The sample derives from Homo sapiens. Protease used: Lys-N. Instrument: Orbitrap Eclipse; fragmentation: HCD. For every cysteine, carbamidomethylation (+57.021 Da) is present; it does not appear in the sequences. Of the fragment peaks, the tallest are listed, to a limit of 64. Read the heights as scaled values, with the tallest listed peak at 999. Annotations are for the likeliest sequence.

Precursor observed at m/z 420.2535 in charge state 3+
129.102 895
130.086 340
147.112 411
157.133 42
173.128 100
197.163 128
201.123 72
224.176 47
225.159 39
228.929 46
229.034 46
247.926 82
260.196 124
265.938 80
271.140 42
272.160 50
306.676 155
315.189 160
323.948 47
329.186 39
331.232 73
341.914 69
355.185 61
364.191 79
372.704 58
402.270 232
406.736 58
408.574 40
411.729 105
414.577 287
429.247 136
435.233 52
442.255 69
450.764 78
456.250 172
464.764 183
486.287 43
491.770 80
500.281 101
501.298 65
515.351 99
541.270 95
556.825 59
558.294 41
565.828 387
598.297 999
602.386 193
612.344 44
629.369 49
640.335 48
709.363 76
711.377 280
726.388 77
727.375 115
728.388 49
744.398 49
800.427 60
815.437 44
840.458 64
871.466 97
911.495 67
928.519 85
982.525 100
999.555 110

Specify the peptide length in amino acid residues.
12 residues in total.

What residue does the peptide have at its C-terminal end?
Lysine, symbol K.

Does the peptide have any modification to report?
The answer is no.

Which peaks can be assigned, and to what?
* 129.10 = y1-H2O
* 147.11 = y1
* 565.83 = y11 2+
* 130.09 = y1-NH3
* 414.58 = precursor-NH3 3+
* 402.27 = y4
* 602.39 = y6
* 464.76 = b9 2+
* 456.25 = b9-NH3 2+
* 429.25 = b8 2+
* 260.20 = y2
* 727.38 = b7-NH3
* 999.56 = b10
* 500.28 = b10 2+
* 173.13 = internal SL-CO
* 982.53 = b10-NH3
* 515.35 = y5
* 541.27 = b5-NH3
* 928.52 = b9
* 491.77 = b10-NH3 2+
* 364.19 = b7-NH3 2+
* 726.39 = b7-H2O
* 331.23 = y3
* 201.12 = internal SL
* 911.50 = b9-NH3
* 840.46 = b8-NH3
* 556.83 = b11 2+
* 372.70 = b7 2+
* 272.16 = internal SLA
* 744.40 = b7
* 640.34 = b6-NH3
* 271.14 = b5-NH3 2+
* 558.29 = b5
* 329.19 = b6 2+

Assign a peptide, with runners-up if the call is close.
KERSGVSLAALK - 0.99

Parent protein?
Histone H1.4 (H1-4, P10412), residues 52 to 63; it is shared, with other genes numbering 2.

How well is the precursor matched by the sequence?
Theory gives m/z 420.2541; the error is then -1.4 ppm.

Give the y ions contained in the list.
y1, y2, y3, y4, y5, y6 and y11.

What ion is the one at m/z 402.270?
The identity of the m/z 402.270 peak is y4: the last 4 residues (AALK), charge 1+.